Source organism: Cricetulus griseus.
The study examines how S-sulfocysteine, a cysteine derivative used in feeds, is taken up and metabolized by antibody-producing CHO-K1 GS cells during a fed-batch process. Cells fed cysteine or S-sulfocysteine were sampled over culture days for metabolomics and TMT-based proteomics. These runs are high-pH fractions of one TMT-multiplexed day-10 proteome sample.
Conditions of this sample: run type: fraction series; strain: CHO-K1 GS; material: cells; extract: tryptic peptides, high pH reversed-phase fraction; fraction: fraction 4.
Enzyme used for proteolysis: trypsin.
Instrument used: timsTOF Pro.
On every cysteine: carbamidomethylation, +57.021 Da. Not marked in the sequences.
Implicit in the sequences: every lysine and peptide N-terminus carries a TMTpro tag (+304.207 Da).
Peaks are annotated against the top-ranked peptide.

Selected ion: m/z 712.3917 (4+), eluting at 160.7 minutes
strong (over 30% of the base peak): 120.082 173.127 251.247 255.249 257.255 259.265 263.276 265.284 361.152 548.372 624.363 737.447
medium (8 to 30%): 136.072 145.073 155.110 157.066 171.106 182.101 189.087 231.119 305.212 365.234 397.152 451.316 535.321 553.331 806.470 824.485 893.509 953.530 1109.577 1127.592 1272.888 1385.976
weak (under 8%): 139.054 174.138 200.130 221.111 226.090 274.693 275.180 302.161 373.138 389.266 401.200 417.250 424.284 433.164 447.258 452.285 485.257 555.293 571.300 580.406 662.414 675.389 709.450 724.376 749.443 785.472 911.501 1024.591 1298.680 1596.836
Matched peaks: imm(F) = 120.08; y2^2 = 274.69; intact tag = 305.21; a1 = 424.28; y1 = 451.32; b1 = 452.29; b2-H2O = 535.32; y2 = 548.37; b2 = 553.33; b3 = 624.36; y3 = 662.41; a4 = 709.45; b4 = 737.45; y4 = 749.44; y5 = 806.47; b5 = 824.49; b6-H2O = 893.51; b6 = 911.50; y6 = 953.53; b8-H2O = 1109.58; b8 = 1127.59; b12 = 1596.84
Sequences that fit:
* FTALSSESIENLPTVFGSNPK: very high
Modified residues: only the fixed ones | Elemental formula: C116[13C]14H206N26[15N]4O40 | Theoretical neutral mass: 2845.5359 Da | Error: +0.6 ppm | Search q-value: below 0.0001 | Neutral mass: 2845.538 Da